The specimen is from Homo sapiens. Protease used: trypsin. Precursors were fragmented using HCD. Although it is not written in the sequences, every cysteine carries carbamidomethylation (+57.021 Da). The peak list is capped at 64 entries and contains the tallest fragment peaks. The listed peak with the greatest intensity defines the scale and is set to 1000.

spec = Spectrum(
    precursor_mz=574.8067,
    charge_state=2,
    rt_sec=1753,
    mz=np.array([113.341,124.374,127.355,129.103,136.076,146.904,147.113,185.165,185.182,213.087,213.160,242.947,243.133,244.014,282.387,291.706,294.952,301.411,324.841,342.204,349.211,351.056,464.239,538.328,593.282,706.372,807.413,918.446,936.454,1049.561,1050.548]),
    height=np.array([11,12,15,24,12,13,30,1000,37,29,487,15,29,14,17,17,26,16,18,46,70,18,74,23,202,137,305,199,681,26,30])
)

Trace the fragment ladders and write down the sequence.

The precursor ion (m/z 574.8067, charge 2+) has a neutral mass of 1147.599 Da.

y ladder (C-terminus first), start = water + proton (19.018):
y1 147.113: +128.095 = K
y3 349.211: +202.098 = perhaps T + T
y4 464.239: +115.028 = D
y5 593.282: +129.043 = E
y6 706.372: +113.090 = L/I
y7 807.413: +101.041 = T
y8 936.454: +129.041 = perhaps E
Spacing between the final y ion and MH+: 212.15 = a gap that fits L/I + V (order open)

b-ion series, N-terminus onward, starting at 1.007 (a proton):
b2 213.160: +212.153 = a gap that fits L/I + V (order open)
b3 342.204: +129.044 = perhaps E

What the steps support is <212.153><129.044>TLED<202.098>K; they leave the rest open. Read L as L or I.

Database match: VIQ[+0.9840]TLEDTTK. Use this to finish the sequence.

212.153 Da is VI, whose residues add up to 212.152.
129.044 Da is Q[+0.9840], whose residues add up to 129.043.
202.098 Da is TT, whose residues add up to 202.095.
Total: 1147.597 Da calculated, 1147.599 Da from the precursor.

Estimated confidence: 0.99
Interpreted peaks: 129.10 [y_1-H2O], 147.11 [y_1], 185.17 [a_2], 213.16 [b_2], 243.13 [int(IQ[+0.9840])], 342.20 [b_3], 349.21 [y_3], 464.24 [y_4], 538.33 [b_5-H2O], 593.28 [y_5], 706.37 [y_6], 807.41 [y_7], 918.45 [y_8-H2O], 936.45 [y_8], 1049.56 [y_9]